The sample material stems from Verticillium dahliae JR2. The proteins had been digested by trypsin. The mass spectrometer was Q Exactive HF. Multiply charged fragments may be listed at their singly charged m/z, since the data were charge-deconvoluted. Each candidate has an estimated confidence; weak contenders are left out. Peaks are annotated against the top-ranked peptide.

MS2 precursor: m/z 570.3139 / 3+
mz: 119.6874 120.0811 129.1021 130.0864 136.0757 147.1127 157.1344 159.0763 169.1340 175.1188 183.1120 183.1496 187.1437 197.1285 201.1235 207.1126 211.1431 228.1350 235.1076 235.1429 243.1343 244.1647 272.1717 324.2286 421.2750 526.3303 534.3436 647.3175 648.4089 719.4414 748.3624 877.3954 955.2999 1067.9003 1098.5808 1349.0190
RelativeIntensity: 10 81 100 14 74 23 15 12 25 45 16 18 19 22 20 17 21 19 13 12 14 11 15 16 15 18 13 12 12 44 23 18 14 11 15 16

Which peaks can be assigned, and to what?
129.1021: y1-H2O; 719.4414: b7; 748.3624: y7; 147.1127: y1; 211.1431: b2; 183.1496: a2; 877.3954: y8; 324.2286: int(PIL); 421.2750: b4; 130.0864: y1-NH3; 648.4089: b6; 647.3175: y6

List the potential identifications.
LPPILNALETTNNGNK
Match probability: 99%

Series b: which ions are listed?
b2, b4, b6 and b7.